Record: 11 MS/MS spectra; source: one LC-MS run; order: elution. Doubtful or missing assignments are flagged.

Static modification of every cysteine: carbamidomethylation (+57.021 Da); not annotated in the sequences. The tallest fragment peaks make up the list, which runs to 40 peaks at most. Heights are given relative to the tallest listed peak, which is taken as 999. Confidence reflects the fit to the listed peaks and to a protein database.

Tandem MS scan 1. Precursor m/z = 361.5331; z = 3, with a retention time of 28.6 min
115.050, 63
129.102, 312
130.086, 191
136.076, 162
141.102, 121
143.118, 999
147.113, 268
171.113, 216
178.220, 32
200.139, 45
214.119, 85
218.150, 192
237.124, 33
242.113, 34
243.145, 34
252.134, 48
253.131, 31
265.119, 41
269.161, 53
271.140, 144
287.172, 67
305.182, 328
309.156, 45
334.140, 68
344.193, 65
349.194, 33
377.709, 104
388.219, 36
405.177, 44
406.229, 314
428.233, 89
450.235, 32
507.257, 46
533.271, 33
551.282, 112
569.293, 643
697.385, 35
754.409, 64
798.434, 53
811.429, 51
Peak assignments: 147.11 -> y1; 218.15 -> y2; 754.41 -> y7; 377.71 -> y7(2+); 428.23 -> y8(2+); 171.11 -> b2; 129.10 -> y1-H2O; 130.09 -> y1-NH3; 143.12 -> a2; 200.14 -> a3
Possible identities:
1) GIGTPQPDVAK | 0.99
Modifications: none; Precursor error: +0.6 ppm; Bonds covered: 5 of 10; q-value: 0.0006

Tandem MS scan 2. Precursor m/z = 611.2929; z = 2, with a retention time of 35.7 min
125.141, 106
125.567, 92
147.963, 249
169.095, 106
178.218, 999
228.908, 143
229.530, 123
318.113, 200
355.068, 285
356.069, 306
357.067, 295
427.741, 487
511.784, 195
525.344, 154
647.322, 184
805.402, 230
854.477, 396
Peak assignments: 805.40 -> y6; 318.11 -> b3
Possible identities:
1) MADVSAEEK[+114.0429]K | 0.55

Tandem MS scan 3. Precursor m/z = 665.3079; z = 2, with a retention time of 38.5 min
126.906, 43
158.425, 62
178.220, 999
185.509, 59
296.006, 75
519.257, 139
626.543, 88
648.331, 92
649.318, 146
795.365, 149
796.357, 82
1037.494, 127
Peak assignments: 519.26 -> y4; 795.37 -> y6; 1037.49 -> y7
Possible identities:
1) YEK[+114.0429]EFSQER | 0.90
Modifications: a diglycine remnant of ubiquitin on K3; Precursor error: +1.2 ppm; Bonds covered: 3 of 8; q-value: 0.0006

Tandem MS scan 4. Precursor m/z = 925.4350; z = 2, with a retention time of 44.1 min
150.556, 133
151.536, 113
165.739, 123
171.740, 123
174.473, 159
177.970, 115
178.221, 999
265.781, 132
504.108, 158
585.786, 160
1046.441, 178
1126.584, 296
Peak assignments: 1126.58 -> y9; 1046.44 -> b9
Possible identities:
1) SYCAEIAHNVSSK[+114.0429]NR | 0.60

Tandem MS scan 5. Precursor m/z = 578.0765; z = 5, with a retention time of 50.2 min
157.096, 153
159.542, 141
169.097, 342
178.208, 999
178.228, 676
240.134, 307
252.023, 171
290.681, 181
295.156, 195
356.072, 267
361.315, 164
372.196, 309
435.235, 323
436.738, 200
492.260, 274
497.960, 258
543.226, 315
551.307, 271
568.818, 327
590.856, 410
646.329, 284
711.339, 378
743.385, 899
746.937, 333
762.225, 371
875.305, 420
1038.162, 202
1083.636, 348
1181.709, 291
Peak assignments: 435.24 -> y3; 492.26 -> y4; 295.16 -> y5(2+); 646.33 -> y6; 743.39 -> y7; 372.20 -> y7(2+); 711.34 -> y13(2+); 157.10 -> b2
Possible identities:
1) VGNDTHCQPTK[+114.0429]IGCNHPLPGPGPYR | 0.90
Modifications: a diglycine remnant of ubiquitin on K11; Precursor error: +0.4 ppm; Bonds covered: 7 of 24; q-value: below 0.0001

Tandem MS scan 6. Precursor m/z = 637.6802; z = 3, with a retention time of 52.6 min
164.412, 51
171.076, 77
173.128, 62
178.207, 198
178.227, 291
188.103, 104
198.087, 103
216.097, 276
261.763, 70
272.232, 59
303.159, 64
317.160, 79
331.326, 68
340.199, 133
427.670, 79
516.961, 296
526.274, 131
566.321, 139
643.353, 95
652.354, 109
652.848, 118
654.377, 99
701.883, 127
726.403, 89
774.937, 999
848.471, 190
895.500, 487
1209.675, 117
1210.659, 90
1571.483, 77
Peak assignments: 895.50 -> y9; 1209.68 -> y11; 774.94 -> y13(2+); 516.96 -> y13(3+); 848.47 -> y14(2+); 216.10 -> b2; 198.09 -> b2-H2O; 188.10 -> a2; 340.20 -> int. PK[+114.0429]; 526.27 -> int. PK[+114.0429]W; 654.38 -> int. PK[+114.0429]WK
Possible identities:
1) NTFPK[+114.0429]WKPGSLASHVK | 0.85
2) NTFPKWK[+114.0429]PGSLASHVK | 0.05
The fragments leave the site open.
Modifications: a diglycine remnant of ubiquitin on K5; Precursor error: +1.3 ppm; Bonds covered: 4 of 15; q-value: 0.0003

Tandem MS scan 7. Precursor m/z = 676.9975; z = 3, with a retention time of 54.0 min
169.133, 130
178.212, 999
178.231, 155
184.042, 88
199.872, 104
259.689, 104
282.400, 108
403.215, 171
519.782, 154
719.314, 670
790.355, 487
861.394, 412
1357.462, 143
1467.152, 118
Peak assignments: 403.22 -> y3; 719.31 -> y7; 790.36 -> y8; 861.39 -> y9
Possible identities:
1) YK[+114.0429]HALPVGGMAAGSGDMPR | 0.60

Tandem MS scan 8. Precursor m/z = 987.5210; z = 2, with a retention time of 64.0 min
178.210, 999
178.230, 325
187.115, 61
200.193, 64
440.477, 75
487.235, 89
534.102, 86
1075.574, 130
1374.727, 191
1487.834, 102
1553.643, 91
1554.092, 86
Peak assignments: 1075.57 -> y11; 1374.73 -> y13; 1487.83 -> y14; 487.24 -> b4
Possible identities:
1) MVQQLGK[+114.0429]AEAAALTETAK | 0.60

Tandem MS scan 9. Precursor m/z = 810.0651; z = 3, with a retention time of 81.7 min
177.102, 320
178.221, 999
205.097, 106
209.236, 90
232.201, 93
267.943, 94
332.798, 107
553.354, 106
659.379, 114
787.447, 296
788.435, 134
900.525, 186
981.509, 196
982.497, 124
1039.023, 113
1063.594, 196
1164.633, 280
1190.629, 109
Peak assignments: 659.38 -> y4; 787.45 -> y5; 900.53 -> y6; 1063.59 -> y7; 1164.63 -> y8; 981.51 -> y15(2+); 1039.02 -> y16(2+); 205.10 -> b2; 177.10 -> a2
Possible identities:
1) GFFDPNTEENLTYLQLK[+114.0429]ER | 0.90
Modifications: a diglycine remnant of ubiquitin on K17; Precursor error: +1.2 ppm; Bonds covered: 8 of 18; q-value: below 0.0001

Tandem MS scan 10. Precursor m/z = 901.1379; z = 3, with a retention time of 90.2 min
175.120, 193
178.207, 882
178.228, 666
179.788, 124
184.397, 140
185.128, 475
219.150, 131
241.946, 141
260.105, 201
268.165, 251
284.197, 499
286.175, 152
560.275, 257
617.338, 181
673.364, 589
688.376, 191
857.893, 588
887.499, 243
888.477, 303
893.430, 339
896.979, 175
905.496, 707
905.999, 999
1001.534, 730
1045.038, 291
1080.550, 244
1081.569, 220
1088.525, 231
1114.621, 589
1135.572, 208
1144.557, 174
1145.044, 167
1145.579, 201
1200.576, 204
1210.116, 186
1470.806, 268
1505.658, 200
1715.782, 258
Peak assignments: 175.12 -> y1; 560.28 -> y4; 673.36 -> y5; 887.50 -> y7; 1001.53 -> y8; 1114.62 -> y9; 1470.81 -> y11; 905.50 -> y14(2+); 185.13 -> b2; 284.20 -> b3; 896.98 -> y14-NH3(2+); 1135.57 -> y18-NH3(2+); 906.00 -> y14(2+) iso1
Possible identities:
1) LAVMQAYDPEINK[+114.0429]LNTILQEQR | 0.90
Modifications: a diglycine remnant of ubiquitin on K13; Precursor error: +0.5 ppm; Bonds covered: 10 of 21; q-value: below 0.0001

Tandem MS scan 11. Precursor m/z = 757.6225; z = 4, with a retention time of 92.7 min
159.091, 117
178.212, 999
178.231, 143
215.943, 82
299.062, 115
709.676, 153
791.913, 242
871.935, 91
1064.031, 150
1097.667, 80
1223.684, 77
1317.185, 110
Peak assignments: 791.91 -> y13(2+); 871.94 -> y14(2+); 1064.03 -> y17(2+); 709.68 -> y17(3+); 159.09 -> W immonium
Possible identities:
1) SGWLTGWLPTWCPTSISHLK[+114.0429]EAEEK | 0.50
2) SGWLTGWLPTWCPTSISHLKEAEEK[+114.0429] | 0.05
The fragments leave the site open.

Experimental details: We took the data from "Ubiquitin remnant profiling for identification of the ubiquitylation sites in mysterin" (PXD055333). The sample material stems from Homo sapiens. Conditions of this sample: strain: HEK293T; material: cells; genotype: mysterin wild type overexpression; extract: K-ε-GG ubiquitin remnant peptide enrichment. Peptides were generated by digestion with trypsin. Instrument used: Orbitrap Fusion Lumos. Fragmentation used: HCD.